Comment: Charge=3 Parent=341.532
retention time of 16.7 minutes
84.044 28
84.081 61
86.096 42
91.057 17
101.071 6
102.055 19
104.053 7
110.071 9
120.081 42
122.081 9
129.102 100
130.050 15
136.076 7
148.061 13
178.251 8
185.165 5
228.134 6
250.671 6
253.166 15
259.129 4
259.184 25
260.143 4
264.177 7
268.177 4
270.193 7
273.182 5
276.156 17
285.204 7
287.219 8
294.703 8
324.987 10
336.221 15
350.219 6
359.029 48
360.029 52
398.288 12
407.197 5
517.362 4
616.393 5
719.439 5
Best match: IRKFAMKE
Conf.: 0.99
Next best: n/a
Mods: none; Chemical formula: C46H79N13O11S; Calculated monoisotopic mass: 1021.5743 Da; Organism: Homo sapiens; Observed mass: 1021.574 Da
Annotation:
84.044 28 imm(E-18)
84.081 61 imm(K-17)
86.096 42 imm(L/I)
91.057 17 unassigned
101.071 6 unassigned
102.055 19 imm(E)
104.053 7 imm(M)
110.071 9 unassigned
120.081 42 imm(F)
122.081 9 unassigned
129.102 100 unassigned
130.050 15 y1-18
136.076 7 unassigned
148.061 13 y1
178.251 8 unassigned
185.165 5 unassigned
228.134 6 unassigned
250.671 6 unassigned
253.166 15 b2-17
259.129 4 y2-17
259.184 25 unassigned
260.143 4 unassigned
264.177 7 b4-18^2
268.177 4 unassigned
270.193 7 b2
273.182 5 b4^2
276.156 17 y2
285.204 7 unassigned
287.219 8 unassigned
294.703 8 unassigned
324.987 10 unassigned
336.221 15 unassigned
350.219 6 unassigned
359.029 48 unassigned
360.029 52 unassigned
398.288 12 b3
407.197 5 y3
517.362 4 unassigned
616.393 5 b5
719.439 5 unassigned

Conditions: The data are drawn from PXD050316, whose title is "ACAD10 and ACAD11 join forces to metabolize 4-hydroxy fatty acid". The sample under study is from Homo sapiens. Recorded for this sample: material: cell lysate affinity pull-down; extract: anti-HA pull-down. Digestion was done with Glu-C. Instrument used: Orbitrap Fusion Lumos. Fragmentation used: HCD.